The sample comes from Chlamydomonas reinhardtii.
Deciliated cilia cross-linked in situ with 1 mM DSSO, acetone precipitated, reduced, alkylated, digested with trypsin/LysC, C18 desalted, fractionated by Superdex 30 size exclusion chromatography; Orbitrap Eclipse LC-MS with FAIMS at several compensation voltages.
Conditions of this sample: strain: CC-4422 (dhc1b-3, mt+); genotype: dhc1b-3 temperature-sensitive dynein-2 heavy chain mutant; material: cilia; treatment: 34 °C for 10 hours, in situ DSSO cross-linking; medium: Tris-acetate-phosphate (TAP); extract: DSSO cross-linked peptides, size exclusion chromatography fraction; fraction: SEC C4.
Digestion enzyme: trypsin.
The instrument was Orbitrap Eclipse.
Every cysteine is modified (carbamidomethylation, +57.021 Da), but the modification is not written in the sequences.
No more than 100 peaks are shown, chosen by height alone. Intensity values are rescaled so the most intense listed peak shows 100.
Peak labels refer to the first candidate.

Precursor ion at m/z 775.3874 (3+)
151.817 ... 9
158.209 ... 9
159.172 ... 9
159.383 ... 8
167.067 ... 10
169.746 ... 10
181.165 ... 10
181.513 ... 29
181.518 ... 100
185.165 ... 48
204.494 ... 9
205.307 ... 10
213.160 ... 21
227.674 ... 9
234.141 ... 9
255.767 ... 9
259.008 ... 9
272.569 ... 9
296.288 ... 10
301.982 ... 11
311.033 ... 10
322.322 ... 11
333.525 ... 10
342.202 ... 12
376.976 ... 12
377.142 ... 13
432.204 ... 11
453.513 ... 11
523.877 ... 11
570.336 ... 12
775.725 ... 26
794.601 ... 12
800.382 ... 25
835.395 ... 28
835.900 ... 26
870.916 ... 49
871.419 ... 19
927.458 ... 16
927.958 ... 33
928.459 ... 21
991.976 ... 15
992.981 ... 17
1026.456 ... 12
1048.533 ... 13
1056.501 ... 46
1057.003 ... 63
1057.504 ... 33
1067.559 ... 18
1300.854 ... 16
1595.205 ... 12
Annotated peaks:
185.165: a2
213.160: b2
342.202: b3
835.395: y14^2+
835.900: y14^2+ M+1
870.916: y15^2+
871.419: y15^2+ M+1
927.458: y16^2+
927.958: y16^2+ M+1
928.459: y16^2+ M+2
991.976: y17^2+
1056.501: y18^2+
1057.003: y18^2+ M+1
1057.504: y18^2+ M+2
1067.559: y8
Candidates:
#1 VLEELAADAVMDPFRVEYEK: 0.90
Modified residues: none; Formula: C104H162N24O34S; Theoretical neutral mass: 2323.1406 Da; Bonds covered: 6 of 19